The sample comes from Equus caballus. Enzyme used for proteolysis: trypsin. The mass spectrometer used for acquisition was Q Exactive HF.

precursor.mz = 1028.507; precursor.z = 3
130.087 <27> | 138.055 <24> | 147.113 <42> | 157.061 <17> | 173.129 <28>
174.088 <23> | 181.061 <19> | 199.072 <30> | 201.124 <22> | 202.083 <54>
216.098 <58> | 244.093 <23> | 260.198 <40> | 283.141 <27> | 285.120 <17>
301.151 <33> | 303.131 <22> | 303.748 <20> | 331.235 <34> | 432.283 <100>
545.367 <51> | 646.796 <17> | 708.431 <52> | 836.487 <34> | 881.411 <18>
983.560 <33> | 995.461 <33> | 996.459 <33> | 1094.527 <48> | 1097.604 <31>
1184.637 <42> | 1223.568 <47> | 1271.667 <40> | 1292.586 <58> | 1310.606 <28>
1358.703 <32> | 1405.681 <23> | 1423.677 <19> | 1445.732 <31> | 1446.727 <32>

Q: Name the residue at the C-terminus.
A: Lysine (K).

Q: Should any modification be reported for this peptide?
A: Negative.

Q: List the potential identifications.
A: NSVNELSHNVESISQSSSSNFQYITALK [very high]

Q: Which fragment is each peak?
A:
y_1-NH3	130.09
y_1	147.11
int. LS-CO	173.13
a_2	174.09
int. LS	201.12
b_2	202.08
int. SQ	216.10
int. NE	244.09
y_2	260.20
b_3-H2O	283.14
int. SQS-H2O	285.12
b_3	301.15
int. SQS	303.13
y_3	331.24
y_4	432.28
y_5	545.37
b_12-H2O²⁺	646.80
y_6	708.43
y_7	836.49
b_8	881.41
y_8	983.56
b_9	995.46
b_9+i	996.46
b_10	1094.53
y_9	1097.60
y_10	1184.64
b_11	1223.57
y_11	1271.67
b_12-H2O	1292.59
b_12	1310.61
y_12	1358.70
b_13-H2O	1405.68
b_13	1423.68
y_13	1445.73
y_13+i	1446.73